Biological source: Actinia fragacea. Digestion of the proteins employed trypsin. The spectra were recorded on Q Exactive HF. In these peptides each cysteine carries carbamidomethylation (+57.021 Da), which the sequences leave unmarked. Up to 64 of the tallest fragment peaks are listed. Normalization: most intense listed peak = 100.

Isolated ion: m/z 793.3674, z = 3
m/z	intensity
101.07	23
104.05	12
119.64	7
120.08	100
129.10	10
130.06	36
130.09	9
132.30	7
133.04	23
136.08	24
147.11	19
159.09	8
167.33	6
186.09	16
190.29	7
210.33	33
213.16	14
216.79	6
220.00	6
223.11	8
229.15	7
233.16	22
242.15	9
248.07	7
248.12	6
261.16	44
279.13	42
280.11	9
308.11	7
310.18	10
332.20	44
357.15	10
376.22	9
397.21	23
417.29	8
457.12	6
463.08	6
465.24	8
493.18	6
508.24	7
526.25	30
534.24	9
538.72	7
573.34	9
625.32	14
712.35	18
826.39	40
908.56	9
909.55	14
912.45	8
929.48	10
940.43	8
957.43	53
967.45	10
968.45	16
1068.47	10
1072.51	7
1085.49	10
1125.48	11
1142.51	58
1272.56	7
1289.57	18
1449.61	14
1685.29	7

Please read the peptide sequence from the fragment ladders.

Neutral precursor mass: 2377.080 Da, from m/z 793.3674 at charge 3+.

In the y series, reading runs from the C-terminus and begins at water plus a proton (19.018):
y1 147.11: +128.09 = K
y2 310.18: +163.07 = Y
y3 397.21: +87.03 = S
y4 526.25: +129.04 = E
y5 625.32: +99.07 = V
y6 712.35: +87.03 = S
y7 826.39: +114.04 = N
y8 957.43: +131.04 = M
y9 1085.49: +128.06 = Q
y10 1142.51: +57.02 = G
y11 1289.57: +147.06 = F
y12 1449.61: +160.04 = C(+57.02)
Whole peptide (MH+) minus the last y ion: 928.48 = a stretch of undetermined residues

b ions: N-terminus first, starting mass one proton (1.007):
b2 261.16: +260.15 = a gap consistent with F + L/I
b3 332.20: +71.04 = A
b5 573.34: +241.14 = a gap consistent with L/I + Q
b(n) 929.48: +356.14 = a stretch of undetermined residues

These steps get as far as <gap 260.15>A<gap 241.14><gap 356.14>CFGQMNSVESYK, leaving the gaps open.

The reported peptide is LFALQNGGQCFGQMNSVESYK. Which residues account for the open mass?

Gap 260.15 -> LF (260.152)
Gap 241.14 -> LQ (241.143)
Gap 356.14 -> NGGQ (356.144)
Total: 2377.083 Da calculated, 2377.080 Da from the precursor.

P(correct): 99%
Fragment assignments:
mz,ion
101.07,Imm-Q
104.05,Imm-M
120.08,Imm-F
129.10,y1-H2O
130.09,y1-NH3
133.04,Imm-C(cam)
136.08,Imm-Y
147.11,y1
186.09,internal GQ
233.16,a2
242.15,internal LQ
261.16,b2
280.11,internal CF-CO
308.11,internal CF
310.18,y2
332.20,b3
357.15,internal QNGG
397.21,y3
493.18,internal GQCF
508.24,y4-H2O
526.25,y4
534.24,y9-H2O++
573.34,b5
625.32,y5
712.35,y6
826.39,y7
912.45,b9-NH3
929.48,b9
957.43,y8
1068.47,y9-NH3
1085.49,y9
1125.48,y10-NH3
1142.51,y10
1272.56,y11-NH3
1289.57,y11
1449.61,y12